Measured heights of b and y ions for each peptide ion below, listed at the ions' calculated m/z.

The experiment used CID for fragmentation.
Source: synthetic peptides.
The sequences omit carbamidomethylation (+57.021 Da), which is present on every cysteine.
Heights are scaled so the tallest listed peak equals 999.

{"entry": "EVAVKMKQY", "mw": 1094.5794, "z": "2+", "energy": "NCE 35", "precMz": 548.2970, "peak_list": [[264.163, 3, "b5(2+)"], [285.141, 2, "y4(2+)"], [300.155, 160, "b3"], [310.140, 193, "y2"], [329.683, 3, "b6(2+)"], [393.731, 83, "b7(2+)"], [399.224, 208, "b4"], [434.241, 10, "y7(2+)"], [438.235, 176, "y3"], [457.760, 544, "b8(2+)"], [483.776, 322, "y8(2+)"], [527.319, 30, "b5"], [569.275, 353, "y4"], [658.359, 132, "b6"], [697.370, 999, "y5"], [786.454, 439, "b7"], [796.439, 301, "y6"], [867.476, 614, "y7"], [914.513, 68, "b8"], [966.544, 3, "y8"]]}

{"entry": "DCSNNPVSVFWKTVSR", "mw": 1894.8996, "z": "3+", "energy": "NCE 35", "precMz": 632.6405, "peak_list": [[181.113, 1, "y3(2+)"], [262.151, 10, "y2"], [276.065, 76, "b2"], [295.685, 8, "y5(2+)"], [361.219, 5, "y3"], [363.097, 10, "b3"], [388.724, 9, "y6(2+)"], [462.259, 76, "y7(2+)"], [462.267, 76, "y4"], [477.140, 13, "b4"], [511.793, 24, "y8(2+)"], [555.309, 73, "y9(2+)"], [590.362, 42, "y5"], [591.183, 70, "b5"], [604.843, 32, "y10(2+)"], [653.369, 190, "y11(2+)"], [710.391, 130, "y12(2+)"], [717.827, 6, "b12(2+)"], [767.412, 208, "y13(2+)"], [768.351, 23, "b13(2+)"], [776.441, 25, "y6"], [787.304, 5, "b7"], [810.928, 999, "y14(2+)"], [817.885, 16, "b14(2+)"], [861.401, 8, "b15(2+)"], [874.336, 2, "b8"], [923.510, 6, "y7"], [973.404, 4, "b9"], [1022.578, 2, "y8"], [1109.610, 3, "y9"], [1120.473, 2, "b10"], [1305.731, 1, "y11"], [1306.552, 3, "b11"]]}

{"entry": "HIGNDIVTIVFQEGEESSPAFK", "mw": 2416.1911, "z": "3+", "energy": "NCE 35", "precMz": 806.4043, "peak_list": [[251.150, 6, "b2"], [269.124, 2, "b5(2+)"], [275.155, 3, "y5(2+)"], [294.181, 123, "y2"], [308.172, 1, "b3"], [318.671, 1, "y6(2+)"], [325.666, 11, "b6(2+)"], [365.218, 25, "y3"], [375.201, 38, "b7(2+)"], [383.193, 2, "y7(2+)"], [422.215, 10, "b4"], [425.725, 30, "b8(2+)"], [462.271, 999, "y4"], [476.225, 16, "y9(2+)"], [482.267, 71, "b9(2+)"], [531.801, 111, "b10(2+)"], [537.242, 26, "b5"], [540.746, 26, "y10(2+)"], [549.303, 704, "y5"], [604.775, 68, "y11(2+)"], [605.335, 68, "b11(2+)"], [636.335, 242, "y6"], [650.326, 83, "b6"], [669.364, 84, "b12(2+)"], [678.309, 83, "y12(2+)"], [727.844, 56, "y13(2+)"], [733.886, 180, "b13(2+)"], [749.394, 124, "b7"], [762.396, 97, "b14(2+)"], [765.378, 224, "y7"], [784.386, 74, "y14(2+)"], [826.918, 140, "b15(2+)"], [834.909, 25, "y15(2+)"], [850.442, 59, "b8"], [884.444, 48, "y16(2+)"], [891.439, 351, "b16(2+)"], [894.420, 127, "y8"], [934.955, 782, "b17(2+)"], [951.442, 367, "y9"], [963.526, 234, "b9"], [978.471, 847, "b18(2+)"], [998.499, 9, "y18(2+)"], [1026.997, 29, "b19(2+)"], [1055.521, 19, "y19(2+)"], [1062.516, 413, "b20(2+)"], [1062.594, 413, "b10"], [1080.484, 171, "y10"], [1084.031, 9, "y20(2+)"], [1136.050, 491, "b21(2+)"], [1140.573, 8, "y21(2+)"], [1208.543, 84, "y11"], [1209.663, 109, "b11"], [1337.721, 72, "b12"], [1355.611, 73, "y12"], [1454.680, 19, "y13"], [1466.764, 31, "b13"], [1652.828, 5, "b15"], [1668.812, 2, "y15"], [1955.935, 1, "b18"]]}

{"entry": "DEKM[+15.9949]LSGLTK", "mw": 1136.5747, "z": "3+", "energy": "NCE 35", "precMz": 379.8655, "peak_list": [[147.113, 82, "y1"], [181.126, 56, "y3(2+)"], [187.090, 22, "b3(2+)"], [209.637, 20, "y4(2+)"], [245.077, 237, "b2"], [248.160, 79, "y2"], [253.153, 125, "y5(2+)"], [260.607, 78, "b4(2+)"], [309.695, 48, "y6(2+)"], [317.149, 131, "b5(2+)"], [360.665, 907, "b6(2+)"], [361.245, 907, "y3"], [383.212, 5, "y7(2+)"], [389.176, 42, "b7(2+)"], [418.266, 923, "y4"], [445.718, 35, "b8(2+)"], [447.260, 999, "y8(2+)"], [496.242, 83, "b9(2+)"], [505.298, 450, "y5"], [511.781, 40, "y9(2+)"], [520.207, 142, "b4"], [618.382, 57, "y6"], [633.291, 75, "b5"], [720.323, 18, "b6"], [765.417, 8, "y7"], [777.345, 6, "b7"], [890.429, 3, "b8"]]}

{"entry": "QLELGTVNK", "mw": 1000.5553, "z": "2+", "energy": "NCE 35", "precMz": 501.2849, "peak_list": [[147.113, 52, "y1"], [231.140, 2, "y4(2+)"], [242.150, 40, "b2"], [261.156, 70, "y2"], [316.192, 4, "y6(2+)"], [360.224, 99, "y3"], [371.193, 31, "b3"], [380.714, 21, "y7(2+)"], [437.256, 35, "y8(2+)"], [461.272, 135, "y4"], [484.277, 199, "b4"], [518.293, 438, "y5"], [541.298, 11, "b5"], [631.377, 180, "y6"], [642.346, 12, "b6"], [741.414, 9, "b7"], [760.420, 147, "y7"], [855.457, 302, "b8"], [873.504, 999, "y8"]]}

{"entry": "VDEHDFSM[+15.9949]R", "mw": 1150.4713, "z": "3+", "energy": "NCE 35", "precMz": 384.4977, "peak_list": [[175.119, 5, "y1"], [205.097, 3, "y3(2+)"], [215.103, 44, "b2"], [241.106, 6, "b4(2+)"], [278.631, 10, "y4(2+)"], [298.619, 33, "b5(2+)"], [322.154, 7, "y2"], [336.145, 13, "y5(2+)"], [344.145, 2, "b3"], [372.153, 19, "b6(2+)"], [404.674, 32, "y6(2+)"], [409.186, 40, "y3"], [415.669, 3, "b7(2+)"], [469.195, 233, "y7(2+)"], [481.204, 9, "b4"], [489.187, 1, "b8(2+)"], [526.709, 999, "y8(2+)"], [556.255, 18, "y4"], [596.231, 8, "b5"], [671.282, 11, "y5"], [743.299, 2, "b6"], [808.341, 1, "y6"]]}

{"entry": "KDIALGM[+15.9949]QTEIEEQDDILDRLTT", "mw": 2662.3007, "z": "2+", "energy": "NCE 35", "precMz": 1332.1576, "peak_list": [[428.250, 85, "b4"], [490.298, 583, "y4"], [541.334, 185, "b5"], [598.356, 38, "b6"], [605.325, 180, "y5"], [673.337, 6, "b12(2+)"], [718.409, 341, "y6"], [724.349, 14, "y12(2+)"], [745.391, 56, "b7"], [780.891, 11, "y13(2+)"], [831.493, 725, "y7"], [845.413, 14, "y14(2+)"], [859.401, 17, "b15(2+)"], [873.450, 92, "b8"], [916.915, 1, "b16(2+)"], [946.520, 999, "y8"], [959.966, 18, "y16(2+)"], [973.457, 37, "b17(2+)"], [974.498, 87, "b9"], [1029.999, 28, "b18(2+)"], [1033.483, 28, "y17(2+)"], [1061.547, 335, "y9"], [1087.512, 22, "b19(2+)"], [1103.540, 214, "b10"], [1118.536, 62, "y19(2+)"], [1165.563, 242, "b20(2+)"], [1189.606, 445, "y10"], [1210.597, 130, "y21(2+)"], [1216.624, 291, "b11"], [1222.105, 440, "b21(2+)"], [1268.110, 42, "y22(2+)"], [1272.629, 732, "b22(2+)"], [1318.649, 293, "y11"]]}

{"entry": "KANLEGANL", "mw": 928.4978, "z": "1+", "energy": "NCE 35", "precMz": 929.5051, "peak_list": [[314.182, 19, "b3"], [317.182, 1, "y3"], [374.203, 18, "y4"], [427.266, 129, "b4"], [503.246, 44, "y5"], [556.309, 568, "b5"], [613.330, 162, "b6"], [616.330, 100, "y6"], [684.367, 999, "b7"], [730.373, 90, "y7"], [798.410, 774, "b8"], [801.410, 101, "y8"]]}

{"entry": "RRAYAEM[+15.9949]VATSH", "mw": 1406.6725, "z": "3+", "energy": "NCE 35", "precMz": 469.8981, "peak_list": [[156.077, 230, "y1"], [157.108, 23, "b2(2+)"], [192.627, 4, "b3(2+)"], [208.100, 4, "y4(2+)"], [243.109, 55, "y2"], [257.635, 3, "y5(2+)"], [274.159, 6, "b4(2+)"], [309.677, 14, "b5(2+)"], [313.210, 7, "b2"], [331.152, 10, "y6(2+)"], [344.156, 29, "y3"], [374.198, 196, "b6(2+)"], [384.247, 4, "b3"], [395.674, 5, "y7(2+)"], [415.194, 70, "y4"], [431.192, 16, "y8(2+)"], [447.716, 46, "b7(2+)"], [497.250, 54, "b8(2+)"], [512.724, 3, "y9(2+)"], [514.262, 30, "y5"], [532.769, 145, "b9(2+)"], [547.310, 5, "b4"], [548.242, 6, "y10(2+)"], [583.293, 154, "b10(2+)"], [618.347, 425, "b5"], [626.809, 999, "b11(2+)"], [661.297, 31, "y6"], [747.390, 10, "b6"], [790.340, 4, "y7"], [861.377, 2, "y8"], [894.425, 1, "b7"], [993.493, 1, "b8"], [1024.440, 2, "y9"], [1064.531, 1, "b9"], [1095.478, 2, "y10"], [1165.578, 1, "b10"]]}

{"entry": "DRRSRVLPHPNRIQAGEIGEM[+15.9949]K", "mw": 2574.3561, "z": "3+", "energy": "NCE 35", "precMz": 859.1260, "peak_list": [[258.138, 12, "b4(2+)"], [272.135, 19, "b2"], [294.148, 58, "y2"], [297.152, 16, "y5(2+)"], [336.188, 11, "b5(2+)"], [390.184, 7, "y7(2+)"], [423.191, 14, "y3"], [428.236, 254, "b3"], [442.265, 21, "b7(2+)"], [480.212, 36, "y4"], [515.268, 7, "b4"], [559.320, 42, "b9(2+)"], [593.296, 353, "y5"], [607.847, 15, "b10(2+)"], [624.324, 39, "y11(2+)"], [664.868, 42, "b11(2+)"], [681.346, 19, "y12(2+)"], [722.339, 74, "y6"], [770.438, 101, "b6"], [779.360, 250, "y7"], [799.461, 964, "b13(2+)"], [846.928, 17, "y15(2+)"], [850.398, 999, "y8"], [863.490, 13, "b14(2+)"], [883.522, 29, "b7"], [899.009, 30, "b15(2+)"], [903.470, 93, "y16(2+)"], [927.520, 92, "b16(2+)"], [953.004, 216, "y17(2+)"], [978.456, 237, "y9"], [980.575, 56, "b8"], [992.041, 91, "b17(2+)"], [1031.055, 79, "y18(2+)"], [1048.583, 359, "b18(2+)"], [1074.571, 698, "y19(2+)"], [1077.094, 46, "b19(2+)"], [1091.540, 123, "y10"], [1117.634, 31, "b9"], [1141.615, 141, "b20(2+)"], [1152.621, 219, "y20(2+)"], [1214.687, 33, "b10"], [1215.133, 86, "b21(2+)"], [1230.672, 57, "y21(2+)"], [1247.641, 127, "y11"], [1328.729, 9, "b11"], [1361.684, 13, "y12"], [1458.737, 39, "y13"], [1595.796, 5, "y14"], [1692.849, 5, "y15"], [1805.933, 4, "y16"]]}

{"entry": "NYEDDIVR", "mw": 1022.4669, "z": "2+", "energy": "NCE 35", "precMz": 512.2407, "peak_list": [[175.119, 50, "y1"], [251.653, 1, "y4(2+)"], [274.187, 79, "y2"], [278.114, 274, "b2"], [309.166, 1, "y5(2+)"], [373.688, 1, "y6(2+)"], [387.271, 44, "y3"], [407.156, 96, "b3"], [455.219, 161, "y7(2+)"], [502.298, 193, "y4"], [522.183, 21, "b4"], [617.325, 255, "y5"], [637.210, 17, "b5"], [746.368, 999, "y6"], [750.294, 37, "b6"], [849.362, 38, "b7"], [909.431, 17, "y7"]]}